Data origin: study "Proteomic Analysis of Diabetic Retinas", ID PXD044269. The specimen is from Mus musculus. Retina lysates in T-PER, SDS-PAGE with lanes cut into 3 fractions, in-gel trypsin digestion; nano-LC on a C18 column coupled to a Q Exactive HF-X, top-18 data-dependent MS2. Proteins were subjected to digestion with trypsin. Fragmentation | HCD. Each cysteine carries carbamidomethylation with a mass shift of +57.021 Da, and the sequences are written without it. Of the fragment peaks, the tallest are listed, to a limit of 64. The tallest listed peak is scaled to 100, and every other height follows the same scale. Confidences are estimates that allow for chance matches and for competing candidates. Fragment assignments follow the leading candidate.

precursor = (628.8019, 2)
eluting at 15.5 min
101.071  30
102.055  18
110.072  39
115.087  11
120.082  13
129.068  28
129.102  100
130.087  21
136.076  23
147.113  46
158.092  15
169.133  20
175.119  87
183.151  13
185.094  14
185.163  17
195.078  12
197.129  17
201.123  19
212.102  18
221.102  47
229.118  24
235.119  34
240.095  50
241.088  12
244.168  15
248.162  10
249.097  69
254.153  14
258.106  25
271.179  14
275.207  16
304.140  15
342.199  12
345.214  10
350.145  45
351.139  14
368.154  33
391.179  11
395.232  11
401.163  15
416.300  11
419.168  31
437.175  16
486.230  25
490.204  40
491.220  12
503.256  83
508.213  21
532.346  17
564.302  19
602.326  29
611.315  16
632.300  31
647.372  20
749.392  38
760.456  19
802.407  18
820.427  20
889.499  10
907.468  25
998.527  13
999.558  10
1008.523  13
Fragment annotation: y1 (175.12), y5 (503.26), y6 (602.33), y7 (749.39), y8 (820.43), y9 (907.47), b2 (249.10), b3 (350.15), b4 (437.18), b5 (508.21), y1-NH3 (158.09), y5-NH3 (486.23), b4-H2O (419.17), b5-H2O (490.20), a2 (221.10), int(VP-CO) (169.13), int(VP) (197.13), imm. Q (101.07), imm. H (110.07), imm. F (120.08)
Possible identities:
* [Gln->pyro-Glu]-QHTSAFVPSSGR	secure
Precursor mass error: -4.2 ppm
Backbone bonds with an ion: 7 of 11
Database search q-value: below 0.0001
Protein's organism: Mus musculus
Observed mass: 1255.589 Da